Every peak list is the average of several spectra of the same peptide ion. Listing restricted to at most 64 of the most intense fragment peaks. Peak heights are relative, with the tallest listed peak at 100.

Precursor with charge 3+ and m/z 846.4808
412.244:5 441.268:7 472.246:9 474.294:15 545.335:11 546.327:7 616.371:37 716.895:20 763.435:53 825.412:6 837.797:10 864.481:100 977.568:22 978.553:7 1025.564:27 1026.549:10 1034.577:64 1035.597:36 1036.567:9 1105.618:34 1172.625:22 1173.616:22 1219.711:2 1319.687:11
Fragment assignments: y8 at 864.481, y10 at 1034.577, y7 at 763.435, y6 at 616.371, y10 M+1 at 1035.597, y11 at 1105.618, b12 at 1025.564, b13 M+1 at 1173.616, y9 at 977.568, b13 at 1172.625, y4 at 474.294, y5 at 545.335, b14 at 1319.687, y20-NH3^2+ at 1026.549, b5 at 412.244
Leading candidate: AGGLLGPGLAAFFFLAGITFAAVSIR (0.90)
Modifications: none
Elemental formula: C123H189N29O29
Calculated mass: 2536.4206 Da
Bonds covered: 12 of 25

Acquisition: Species of origin: Zea mays. Fragmented by CID.